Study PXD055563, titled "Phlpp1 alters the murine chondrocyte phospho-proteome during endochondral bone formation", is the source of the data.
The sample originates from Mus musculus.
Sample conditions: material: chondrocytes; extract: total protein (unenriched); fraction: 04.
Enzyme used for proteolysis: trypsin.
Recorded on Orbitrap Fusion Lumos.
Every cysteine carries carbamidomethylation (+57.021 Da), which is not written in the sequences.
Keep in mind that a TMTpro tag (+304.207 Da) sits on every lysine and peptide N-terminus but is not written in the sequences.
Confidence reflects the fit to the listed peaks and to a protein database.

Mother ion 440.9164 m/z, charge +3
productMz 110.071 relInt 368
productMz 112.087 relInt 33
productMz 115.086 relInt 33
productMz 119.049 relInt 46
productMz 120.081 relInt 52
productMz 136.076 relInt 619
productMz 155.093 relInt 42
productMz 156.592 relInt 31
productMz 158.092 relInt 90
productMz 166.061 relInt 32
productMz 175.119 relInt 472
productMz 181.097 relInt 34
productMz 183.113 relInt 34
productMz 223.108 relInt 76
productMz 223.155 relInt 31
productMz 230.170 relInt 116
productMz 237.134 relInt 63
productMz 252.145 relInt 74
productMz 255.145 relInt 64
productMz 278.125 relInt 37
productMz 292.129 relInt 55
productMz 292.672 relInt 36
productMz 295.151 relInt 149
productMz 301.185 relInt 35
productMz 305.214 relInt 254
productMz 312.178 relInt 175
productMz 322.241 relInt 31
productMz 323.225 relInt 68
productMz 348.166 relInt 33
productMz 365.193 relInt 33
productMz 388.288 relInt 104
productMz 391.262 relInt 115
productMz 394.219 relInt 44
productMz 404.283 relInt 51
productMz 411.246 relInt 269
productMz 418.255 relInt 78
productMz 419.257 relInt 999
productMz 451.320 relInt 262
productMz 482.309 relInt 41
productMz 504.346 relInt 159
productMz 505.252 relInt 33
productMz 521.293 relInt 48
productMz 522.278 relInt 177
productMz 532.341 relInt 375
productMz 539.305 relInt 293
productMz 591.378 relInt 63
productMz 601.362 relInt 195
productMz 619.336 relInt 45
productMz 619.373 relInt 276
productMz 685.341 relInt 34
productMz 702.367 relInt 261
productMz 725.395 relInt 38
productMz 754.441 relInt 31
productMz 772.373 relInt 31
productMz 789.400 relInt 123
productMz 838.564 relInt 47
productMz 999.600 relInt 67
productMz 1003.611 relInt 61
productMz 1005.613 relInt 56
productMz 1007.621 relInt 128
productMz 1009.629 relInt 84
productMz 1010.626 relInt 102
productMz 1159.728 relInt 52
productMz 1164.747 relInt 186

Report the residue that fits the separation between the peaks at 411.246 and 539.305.
The match is glutamine (Q): gap 128.059, residue mass 128.059.

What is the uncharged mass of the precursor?
Subtract 1.00728 from the m/z and multiply the result by 3: 1319.727 Da.

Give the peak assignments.
110.071 -> immonium H, 112.087 -> immonium R-NH3, 136.076 -> immonium Y, 156.592 -> y2++, 158.092 -> y1-NH3, 175.119 -> y1, 237.134 -> internal VH, 292.129 -> internal YQ, 295.151 -> y2-NH3, 305.214 -> tag ion, 312.178 -> y2, 365.193 -> internal QVH, 391.262 -> a1, 394.219 -> y3-NH3, 411.246 -> y3, 419.257 -> b1, 504.346 -> a2, 521.293 -> y4-H2O, 522.278 -> y4-NH3, 532.341 -> b2, 539.305 -> y4, 591.378 -> a3, 601.362 -> b3-H2O, 619.373 -> b3, 685.341 -> y5-NH3, 702.367 -> y5, 772.373 -> y6-NH3, 789.400 -> y6

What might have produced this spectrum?
1. NLSYQVHR (prob. 99%)

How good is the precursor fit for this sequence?
Theoretical m/z = 440.9163, thus error = +0.2 ppm.

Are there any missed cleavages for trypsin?
No missed cleavages.